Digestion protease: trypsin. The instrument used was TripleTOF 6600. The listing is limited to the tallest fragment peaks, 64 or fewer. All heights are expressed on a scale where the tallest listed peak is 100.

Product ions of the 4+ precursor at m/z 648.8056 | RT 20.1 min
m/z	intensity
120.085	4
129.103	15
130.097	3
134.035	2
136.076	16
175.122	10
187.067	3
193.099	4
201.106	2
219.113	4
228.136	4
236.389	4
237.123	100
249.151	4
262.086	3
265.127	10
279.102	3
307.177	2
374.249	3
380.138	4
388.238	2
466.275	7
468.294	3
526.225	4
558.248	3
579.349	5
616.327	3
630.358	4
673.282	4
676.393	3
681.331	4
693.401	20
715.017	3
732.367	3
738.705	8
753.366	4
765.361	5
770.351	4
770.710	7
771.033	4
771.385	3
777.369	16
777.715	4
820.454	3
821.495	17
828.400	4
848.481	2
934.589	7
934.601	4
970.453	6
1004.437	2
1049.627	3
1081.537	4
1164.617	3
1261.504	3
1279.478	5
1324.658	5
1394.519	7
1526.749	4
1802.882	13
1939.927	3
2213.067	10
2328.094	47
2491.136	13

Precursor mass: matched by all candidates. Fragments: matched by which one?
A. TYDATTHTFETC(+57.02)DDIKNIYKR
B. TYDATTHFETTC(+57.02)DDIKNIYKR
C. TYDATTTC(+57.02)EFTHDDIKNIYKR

B. The b and y ion matches total 15 for A, 17 for B and 13 for C.

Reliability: 99%
Peak annotations:
175.122  y(1)
466.275  y(3)
693.401  y(5)
821.495  y(6)
934.589  y(7)
1049.627  y(8)
1164.617  y(9)
1324.658  y(10)
1526.749  y(12)
828.400  y(13)²⁺
1802.882  y(14)
1939.927  y(15)
970.453  y(15)²⁺
2213.067  y(18)
2328.094  y(19)
2491.136  y(20)
380.138  b(3)
237.123  a(2)
262.086  internal TC(+57.02)
136.076  imm. Y